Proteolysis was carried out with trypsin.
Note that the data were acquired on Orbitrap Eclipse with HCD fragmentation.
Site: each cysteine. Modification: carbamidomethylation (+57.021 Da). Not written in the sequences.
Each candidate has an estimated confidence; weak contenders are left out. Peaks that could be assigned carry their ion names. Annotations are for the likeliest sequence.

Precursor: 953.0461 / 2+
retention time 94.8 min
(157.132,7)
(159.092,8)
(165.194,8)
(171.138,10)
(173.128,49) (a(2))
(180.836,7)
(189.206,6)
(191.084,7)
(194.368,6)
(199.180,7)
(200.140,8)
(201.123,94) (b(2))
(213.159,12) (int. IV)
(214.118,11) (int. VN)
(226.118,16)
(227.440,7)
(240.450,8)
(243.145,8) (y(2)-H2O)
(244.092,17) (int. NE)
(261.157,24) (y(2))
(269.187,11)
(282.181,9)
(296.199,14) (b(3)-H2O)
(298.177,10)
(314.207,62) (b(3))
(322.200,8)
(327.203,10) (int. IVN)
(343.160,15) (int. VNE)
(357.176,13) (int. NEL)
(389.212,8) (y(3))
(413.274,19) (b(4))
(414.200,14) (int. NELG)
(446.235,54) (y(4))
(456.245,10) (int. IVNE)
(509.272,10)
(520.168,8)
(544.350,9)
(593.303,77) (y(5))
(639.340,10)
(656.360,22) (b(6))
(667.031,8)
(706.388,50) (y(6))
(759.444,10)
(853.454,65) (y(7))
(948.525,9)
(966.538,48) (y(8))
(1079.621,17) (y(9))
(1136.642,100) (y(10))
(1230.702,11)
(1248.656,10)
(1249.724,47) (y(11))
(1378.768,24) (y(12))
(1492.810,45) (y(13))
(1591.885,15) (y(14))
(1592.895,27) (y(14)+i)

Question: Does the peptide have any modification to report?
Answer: No modifications to list.

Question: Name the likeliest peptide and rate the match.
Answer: SLIVNELGLLFLFGQNK
Match confidence: 99%